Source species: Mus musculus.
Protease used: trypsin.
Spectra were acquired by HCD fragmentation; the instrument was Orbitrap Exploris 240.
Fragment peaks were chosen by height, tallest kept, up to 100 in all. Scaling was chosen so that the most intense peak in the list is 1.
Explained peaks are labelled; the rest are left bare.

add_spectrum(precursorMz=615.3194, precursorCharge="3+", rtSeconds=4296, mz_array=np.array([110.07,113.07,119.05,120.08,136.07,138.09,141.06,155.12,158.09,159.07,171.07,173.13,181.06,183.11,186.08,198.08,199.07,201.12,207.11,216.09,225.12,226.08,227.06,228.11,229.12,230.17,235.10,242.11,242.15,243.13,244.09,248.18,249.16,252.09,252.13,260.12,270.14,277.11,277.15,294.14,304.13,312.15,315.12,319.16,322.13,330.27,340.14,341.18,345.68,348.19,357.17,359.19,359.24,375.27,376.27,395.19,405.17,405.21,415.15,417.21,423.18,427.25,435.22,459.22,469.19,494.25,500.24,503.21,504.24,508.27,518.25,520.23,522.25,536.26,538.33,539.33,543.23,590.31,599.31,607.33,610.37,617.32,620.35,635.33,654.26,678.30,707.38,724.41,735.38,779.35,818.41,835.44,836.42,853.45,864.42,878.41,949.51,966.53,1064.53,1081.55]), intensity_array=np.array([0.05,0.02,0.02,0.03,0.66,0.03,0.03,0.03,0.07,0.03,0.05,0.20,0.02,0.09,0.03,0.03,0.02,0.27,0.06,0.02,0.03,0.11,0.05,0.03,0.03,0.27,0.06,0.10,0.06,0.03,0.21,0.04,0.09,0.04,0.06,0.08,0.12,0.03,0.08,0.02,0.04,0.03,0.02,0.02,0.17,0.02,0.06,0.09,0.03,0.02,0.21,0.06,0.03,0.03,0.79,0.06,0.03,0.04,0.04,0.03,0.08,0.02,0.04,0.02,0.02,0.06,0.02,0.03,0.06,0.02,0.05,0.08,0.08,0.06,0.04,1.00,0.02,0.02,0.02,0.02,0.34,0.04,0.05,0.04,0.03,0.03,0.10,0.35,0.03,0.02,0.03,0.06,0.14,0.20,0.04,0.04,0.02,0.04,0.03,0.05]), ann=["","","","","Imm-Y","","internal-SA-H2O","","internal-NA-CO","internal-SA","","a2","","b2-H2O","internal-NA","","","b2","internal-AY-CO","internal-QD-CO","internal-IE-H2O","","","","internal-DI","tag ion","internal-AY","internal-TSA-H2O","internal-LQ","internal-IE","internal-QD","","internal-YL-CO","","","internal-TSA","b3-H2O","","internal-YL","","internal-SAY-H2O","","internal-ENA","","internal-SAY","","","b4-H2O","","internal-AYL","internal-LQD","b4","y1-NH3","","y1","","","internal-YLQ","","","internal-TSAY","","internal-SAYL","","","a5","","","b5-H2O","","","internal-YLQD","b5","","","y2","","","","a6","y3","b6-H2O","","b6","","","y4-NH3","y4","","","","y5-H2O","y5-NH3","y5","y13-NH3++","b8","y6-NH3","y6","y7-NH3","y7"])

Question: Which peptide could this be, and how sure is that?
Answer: VTSAYLQDIENAYK[TMT6plex] (confidence 99%)

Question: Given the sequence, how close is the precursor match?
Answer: Computed m/z 615.3262, giving -11.0 ppm error.

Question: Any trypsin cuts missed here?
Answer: No, none.

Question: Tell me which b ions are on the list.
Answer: b2, b4, b5, b6 and b8.

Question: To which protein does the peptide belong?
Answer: NADH dehydrogenase [ubiquinone] 1 alpha subcomplex subunit 10, mitochondrial (Ndufa10, Q99LC3), residues 229 to 242.